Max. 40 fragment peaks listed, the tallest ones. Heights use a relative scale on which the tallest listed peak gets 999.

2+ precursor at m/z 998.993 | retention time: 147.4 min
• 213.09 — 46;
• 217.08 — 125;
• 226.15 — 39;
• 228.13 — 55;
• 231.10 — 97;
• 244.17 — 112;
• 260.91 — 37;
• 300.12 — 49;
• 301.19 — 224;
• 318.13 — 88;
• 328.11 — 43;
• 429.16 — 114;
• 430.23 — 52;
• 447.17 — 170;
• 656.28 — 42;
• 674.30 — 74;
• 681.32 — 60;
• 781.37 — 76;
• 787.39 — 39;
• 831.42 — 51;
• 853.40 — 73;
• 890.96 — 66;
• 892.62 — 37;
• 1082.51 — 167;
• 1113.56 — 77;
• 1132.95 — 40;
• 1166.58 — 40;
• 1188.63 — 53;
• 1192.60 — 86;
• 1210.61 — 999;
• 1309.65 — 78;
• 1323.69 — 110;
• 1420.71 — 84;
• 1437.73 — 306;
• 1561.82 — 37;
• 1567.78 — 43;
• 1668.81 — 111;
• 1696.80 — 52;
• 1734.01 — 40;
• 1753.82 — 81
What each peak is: {"228.13": "int VAG", "781.37": "y6", "787.39": "b7", "1082.51": "y9", "1192.60": "y11-H2O", "1210.61": "y11", "1309.65": "y12"}
Candidate: QSDLMIVAGTVTMKM(+15.99)AER
ID confidence: very low
Alternative assignments: QSDLMIVAGTVTM(+15.99)KMAER - very low
Too few site-determining ions to place the modification firmly.
Observed mass: 1995.971 Da

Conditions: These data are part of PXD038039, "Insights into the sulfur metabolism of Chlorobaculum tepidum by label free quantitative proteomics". In terms of species, the sample is from Chlorobaculum tepidum TLS. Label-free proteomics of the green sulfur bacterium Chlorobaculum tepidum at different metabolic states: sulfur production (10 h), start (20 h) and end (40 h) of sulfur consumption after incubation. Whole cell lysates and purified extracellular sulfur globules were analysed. Recorded for this sample: material: whole cell lysate; time: 20 hours post incubation. The protease used was trypsin. The spectra were recorded with HCD fragmentation.